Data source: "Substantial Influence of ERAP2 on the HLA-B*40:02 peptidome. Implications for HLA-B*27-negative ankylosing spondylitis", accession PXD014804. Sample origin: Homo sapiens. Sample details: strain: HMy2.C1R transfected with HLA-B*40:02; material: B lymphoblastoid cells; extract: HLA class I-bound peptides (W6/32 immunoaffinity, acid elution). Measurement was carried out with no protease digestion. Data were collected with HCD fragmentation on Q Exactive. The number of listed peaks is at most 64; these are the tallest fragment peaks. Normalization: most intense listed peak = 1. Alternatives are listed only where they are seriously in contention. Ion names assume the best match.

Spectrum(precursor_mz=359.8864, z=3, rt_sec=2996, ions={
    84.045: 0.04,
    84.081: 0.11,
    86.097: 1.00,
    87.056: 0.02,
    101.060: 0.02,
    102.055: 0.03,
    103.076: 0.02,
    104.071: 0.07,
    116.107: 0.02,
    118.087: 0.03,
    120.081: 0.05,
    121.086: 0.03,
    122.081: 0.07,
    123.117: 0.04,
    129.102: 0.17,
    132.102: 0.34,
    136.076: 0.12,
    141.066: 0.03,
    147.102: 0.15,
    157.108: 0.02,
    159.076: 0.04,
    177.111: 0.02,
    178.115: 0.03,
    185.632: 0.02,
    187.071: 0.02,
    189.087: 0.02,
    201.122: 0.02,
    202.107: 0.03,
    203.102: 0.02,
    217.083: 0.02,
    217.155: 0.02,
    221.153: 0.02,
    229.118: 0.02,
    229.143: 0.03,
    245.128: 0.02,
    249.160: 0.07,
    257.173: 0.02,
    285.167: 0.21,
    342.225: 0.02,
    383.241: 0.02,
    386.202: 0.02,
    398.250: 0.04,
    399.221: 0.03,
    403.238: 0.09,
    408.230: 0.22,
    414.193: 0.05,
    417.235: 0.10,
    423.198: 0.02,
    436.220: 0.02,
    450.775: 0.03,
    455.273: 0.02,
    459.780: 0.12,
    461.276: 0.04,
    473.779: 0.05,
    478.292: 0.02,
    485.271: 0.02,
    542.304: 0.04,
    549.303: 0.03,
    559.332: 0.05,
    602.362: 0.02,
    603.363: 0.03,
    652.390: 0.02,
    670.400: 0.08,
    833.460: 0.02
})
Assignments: L/I immonium = 86.097, y1 = 132.102, b7-H2O 2+ = 408.230, b2 = 285.167, Y immonium = 136.076, K-NH3 immonium = 84.081, b7 2+ = 417.235, b6 = 670.400, b8 2+ = 473.779, Q-NH3 immonium = 84.045, b5 = 542.304, b3 = 398.250, y8 2+ = 461.276, internal GSKY = 436.220, b7 = 833.460, b4 = 455.273, a2 = 257.173, b6-H2O = 652.390, internal QLGS = 386.202
What it could be:
  RQLGSKYIL (0.99)
Molecular formula: C49H84N14O13 | Precursor mass error: +2.9 ppm | Share of listed intensity explained: 60% | Backbone bonds with an ion: 8 of 8 | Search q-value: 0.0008 | Protein's organism: Homo sapiens